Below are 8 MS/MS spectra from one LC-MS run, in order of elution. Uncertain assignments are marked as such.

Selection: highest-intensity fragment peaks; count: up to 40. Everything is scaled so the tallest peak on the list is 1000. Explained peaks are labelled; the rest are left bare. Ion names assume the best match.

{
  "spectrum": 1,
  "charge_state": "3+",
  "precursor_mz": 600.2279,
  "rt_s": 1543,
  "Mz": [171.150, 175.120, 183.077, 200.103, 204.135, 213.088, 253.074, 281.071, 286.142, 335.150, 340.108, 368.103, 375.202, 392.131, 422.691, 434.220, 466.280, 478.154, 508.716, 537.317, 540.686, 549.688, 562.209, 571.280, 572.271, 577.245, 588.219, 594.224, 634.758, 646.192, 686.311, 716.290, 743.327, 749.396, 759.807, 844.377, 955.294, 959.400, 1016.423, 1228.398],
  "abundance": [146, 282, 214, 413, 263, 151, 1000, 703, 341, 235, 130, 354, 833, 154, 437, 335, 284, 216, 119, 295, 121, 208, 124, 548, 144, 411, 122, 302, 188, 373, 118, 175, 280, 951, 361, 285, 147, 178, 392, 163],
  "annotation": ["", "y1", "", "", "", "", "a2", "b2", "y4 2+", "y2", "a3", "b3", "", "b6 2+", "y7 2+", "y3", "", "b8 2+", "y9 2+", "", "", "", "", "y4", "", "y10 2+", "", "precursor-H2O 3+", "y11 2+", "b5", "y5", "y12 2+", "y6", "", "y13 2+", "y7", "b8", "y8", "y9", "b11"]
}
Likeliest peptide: C[+39.9949]HSYDHGDTGDHVC[+57.0215]R (75%)

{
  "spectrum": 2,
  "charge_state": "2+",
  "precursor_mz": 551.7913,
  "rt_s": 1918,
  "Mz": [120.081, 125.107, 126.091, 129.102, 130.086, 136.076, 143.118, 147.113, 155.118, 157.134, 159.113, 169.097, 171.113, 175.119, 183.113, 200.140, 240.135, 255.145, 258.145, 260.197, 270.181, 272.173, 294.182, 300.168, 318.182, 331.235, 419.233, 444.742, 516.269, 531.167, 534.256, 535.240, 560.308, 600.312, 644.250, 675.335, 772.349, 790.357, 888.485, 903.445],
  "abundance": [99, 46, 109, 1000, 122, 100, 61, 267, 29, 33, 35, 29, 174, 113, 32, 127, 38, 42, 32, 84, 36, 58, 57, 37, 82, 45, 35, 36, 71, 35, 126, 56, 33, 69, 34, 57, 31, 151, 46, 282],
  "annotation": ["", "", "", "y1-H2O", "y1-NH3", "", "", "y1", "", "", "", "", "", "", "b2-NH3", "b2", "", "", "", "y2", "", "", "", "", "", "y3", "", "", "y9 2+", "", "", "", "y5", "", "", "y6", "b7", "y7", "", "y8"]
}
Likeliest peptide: AKLDN[+0.9840]NDALK (90%); else AKLDNN[+0.9840]DALK (5%)
Localization is not certain.
Modified residues: deamidation on N5 | Formula: C46H79N13O18 | Precursor mass error: +1.3 ppm | Order not fixed by the main ion series: N6-D7

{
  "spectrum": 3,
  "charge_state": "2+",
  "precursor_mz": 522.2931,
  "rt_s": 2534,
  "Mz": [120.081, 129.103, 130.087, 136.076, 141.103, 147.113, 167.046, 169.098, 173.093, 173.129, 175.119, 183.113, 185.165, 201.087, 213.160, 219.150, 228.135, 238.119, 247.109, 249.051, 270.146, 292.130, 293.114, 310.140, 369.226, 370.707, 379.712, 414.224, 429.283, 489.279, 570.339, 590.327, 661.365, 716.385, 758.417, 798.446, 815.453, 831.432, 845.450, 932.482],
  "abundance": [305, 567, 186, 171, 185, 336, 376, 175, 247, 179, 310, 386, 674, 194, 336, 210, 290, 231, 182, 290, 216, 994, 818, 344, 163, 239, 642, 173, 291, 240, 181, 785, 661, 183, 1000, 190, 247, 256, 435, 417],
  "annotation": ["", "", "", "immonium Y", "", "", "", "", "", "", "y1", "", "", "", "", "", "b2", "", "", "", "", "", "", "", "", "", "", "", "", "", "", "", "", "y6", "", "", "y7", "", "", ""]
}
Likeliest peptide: QVVAGIHYR at M+1 (35%)

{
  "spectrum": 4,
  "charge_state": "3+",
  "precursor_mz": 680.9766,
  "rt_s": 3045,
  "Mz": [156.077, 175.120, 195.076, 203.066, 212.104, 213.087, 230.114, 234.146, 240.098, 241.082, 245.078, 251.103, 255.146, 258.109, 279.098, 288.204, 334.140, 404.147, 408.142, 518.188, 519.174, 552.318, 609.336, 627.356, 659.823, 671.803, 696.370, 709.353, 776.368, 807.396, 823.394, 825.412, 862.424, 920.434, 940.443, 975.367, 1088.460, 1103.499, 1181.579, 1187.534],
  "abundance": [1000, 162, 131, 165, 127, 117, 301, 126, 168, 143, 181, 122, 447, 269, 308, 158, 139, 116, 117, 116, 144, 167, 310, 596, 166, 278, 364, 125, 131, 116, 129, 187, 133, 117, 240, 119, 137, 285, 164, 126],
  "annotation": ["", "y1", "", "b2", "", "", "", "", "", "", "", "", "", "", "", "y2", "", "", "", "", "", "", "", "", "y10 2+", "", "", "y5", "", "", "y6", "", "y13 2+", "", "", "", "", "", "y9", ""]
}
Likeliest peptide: SN[+0.9840]DYELHTEKNYEEIR (85%)
Modified residues: deamidation on N2 | Formula: C87H129N23O34 | Precursor mass error: +0.4 ppm | Order not fixed by the main ion series: S1-N2, Y4-L6, T8-K10, Y12-E14

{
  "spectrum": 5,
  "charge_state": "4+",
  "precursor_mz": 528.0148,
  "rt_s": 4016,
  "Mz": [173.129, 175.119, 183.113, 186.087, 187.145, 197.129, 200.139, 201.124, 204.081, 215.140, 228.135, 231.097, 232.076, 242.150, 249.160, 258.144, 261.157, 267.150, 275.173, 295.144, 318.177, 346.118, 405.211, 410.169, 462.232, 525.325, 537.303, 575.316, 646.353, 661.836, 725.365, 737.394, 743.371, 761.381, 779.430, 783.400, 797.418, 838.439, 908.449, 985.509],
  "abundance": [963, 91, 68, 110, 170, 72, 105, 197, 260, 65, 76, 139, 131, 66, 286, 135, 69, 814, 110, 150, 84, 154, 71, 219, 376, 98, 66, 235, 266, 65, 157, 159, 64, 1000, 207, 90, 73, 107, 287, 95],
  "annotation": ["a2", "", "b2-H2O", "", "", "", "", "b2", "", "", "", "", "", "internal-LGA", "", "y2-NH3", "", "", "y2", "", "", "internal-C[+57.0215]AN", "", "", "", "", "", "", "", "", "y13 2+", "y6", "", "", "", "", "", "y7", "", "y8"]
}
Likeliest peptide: SLC[+57.0215]ANLGAAQHFTPDHLQK at M+1 (90%)
Modified residues: carbamidomethylation on C3 | Formula: C91H142N28O28S | Order not fixed by the main ion series: S1-L2, C3-L6, G7-H11, P14-L17, Q18-K19

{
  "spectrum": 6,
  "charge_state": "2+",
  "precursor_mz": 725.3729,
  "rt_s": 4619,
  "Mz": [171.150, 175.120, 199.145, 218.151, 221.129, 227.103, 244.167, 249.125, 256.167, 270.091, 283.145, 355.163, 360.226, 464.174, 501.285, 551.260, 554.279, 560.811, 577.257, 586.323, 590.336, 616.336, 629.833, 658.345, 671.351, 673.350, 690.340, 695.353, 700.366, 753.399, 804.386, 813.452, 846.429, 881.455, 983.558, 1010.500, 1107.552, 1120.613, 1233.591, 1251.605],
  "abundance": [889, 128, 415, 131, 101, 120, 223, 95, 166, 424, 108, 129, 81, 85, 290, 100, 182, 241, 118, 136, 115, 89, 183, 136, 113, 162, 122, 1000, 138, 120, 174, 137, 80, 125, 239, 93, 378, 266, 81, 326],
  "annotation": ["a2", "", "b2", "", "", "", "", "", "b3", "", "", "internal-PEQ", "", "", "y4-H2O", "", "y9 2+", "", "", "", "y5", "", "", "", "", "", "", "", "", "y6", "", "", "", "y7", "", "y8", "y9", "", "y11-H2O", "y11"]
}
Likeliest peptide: VVGSPEQYAW[+15.9949]GIK (70%)

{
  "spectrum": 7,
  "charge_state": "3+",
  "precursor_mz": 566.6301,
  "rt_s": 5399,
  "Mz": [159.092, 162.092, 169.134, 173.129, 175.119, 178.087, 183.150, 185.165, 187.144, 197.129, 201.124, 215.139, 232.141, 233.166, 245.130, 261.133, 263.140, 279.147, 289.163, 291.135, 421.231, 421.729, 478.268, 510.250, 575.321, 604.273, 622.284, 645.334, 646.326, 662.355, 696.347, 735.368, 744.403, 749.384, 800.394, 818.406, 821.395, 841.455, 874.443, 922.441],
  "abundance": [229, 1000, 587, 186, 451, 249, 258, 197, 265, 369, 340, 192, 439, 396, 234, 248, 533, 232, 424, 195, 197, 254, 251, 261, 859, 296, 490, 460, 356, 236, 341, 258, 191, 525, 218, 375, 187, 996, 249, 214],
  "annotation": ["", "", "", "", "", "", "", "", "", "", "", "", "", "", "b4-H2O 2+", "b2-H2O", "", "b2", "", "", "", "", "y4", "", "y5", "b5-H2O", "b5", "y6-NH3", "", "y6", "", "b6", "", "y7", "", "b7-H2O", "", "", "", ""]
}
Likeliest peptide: [+42.0106]-VHIDDITLSSPPAYK (85%)
Modified residues: acetylation on the N-terminus | Formula: C77H120N18O25 | Precursor mass error: +0.7 ppm | Order not fixed by the main ion series: V1-H2, I3-D5, T7-L8, P12-K15

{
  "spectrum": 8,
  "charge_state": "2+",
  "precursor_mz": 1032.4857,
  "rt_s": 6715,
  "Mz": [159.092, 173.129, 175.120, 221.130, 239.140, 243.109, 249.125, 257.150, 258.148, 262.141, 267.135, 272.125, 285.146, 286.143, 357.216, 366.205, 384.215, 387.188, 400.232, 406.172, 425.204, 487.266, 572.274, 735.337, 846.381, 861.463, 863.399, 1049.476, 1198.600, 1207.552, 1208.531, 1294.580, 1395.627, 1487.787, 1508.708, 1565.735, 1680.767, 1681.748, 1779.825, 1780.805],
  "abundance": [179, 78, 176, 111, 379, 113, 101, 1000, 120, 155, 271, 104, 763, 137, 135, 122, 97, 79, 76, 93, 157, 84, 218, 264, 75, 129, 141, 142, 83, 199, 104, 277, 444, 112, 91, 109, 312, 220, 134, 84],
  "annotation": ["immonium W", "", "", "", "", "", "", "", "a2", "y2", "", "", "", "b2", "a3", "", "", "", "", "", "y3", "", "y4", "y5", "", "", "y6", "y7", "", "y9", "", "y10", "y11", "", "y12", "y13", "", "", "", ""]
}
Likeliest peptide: [+43.0058]-EIVNGITSGTWQYFYDK (85%)
Modified residues: carbamylation on the N-terminus | Formula: C95H134N22O30 | Precursor mass error: -3.3 ppm | Order not fixed by the main ion series: E1-I2, V3-N4, G9-T10, D16-K17

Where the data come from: Material from Bombyx mori was analysed. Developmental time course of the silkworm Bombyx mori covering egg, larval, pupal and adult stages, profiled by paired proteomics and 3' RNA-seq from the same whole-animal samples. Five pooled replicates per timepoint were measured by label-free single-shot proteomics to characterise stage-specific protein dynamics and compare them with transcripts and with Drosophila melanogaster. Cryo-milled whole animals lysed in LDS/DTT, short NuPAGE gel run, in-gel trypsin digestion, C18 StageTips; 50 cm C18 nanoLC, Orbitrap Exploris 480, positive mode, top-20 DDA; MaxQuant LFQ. Recorded for this sample: material: whole animal; time: pupa, day 3 post-pupation; stage: pupa. Enzyme used for proteolysis: trypsin. MS2 spectra: HCD, acquired on Orbitrap Exploris 480.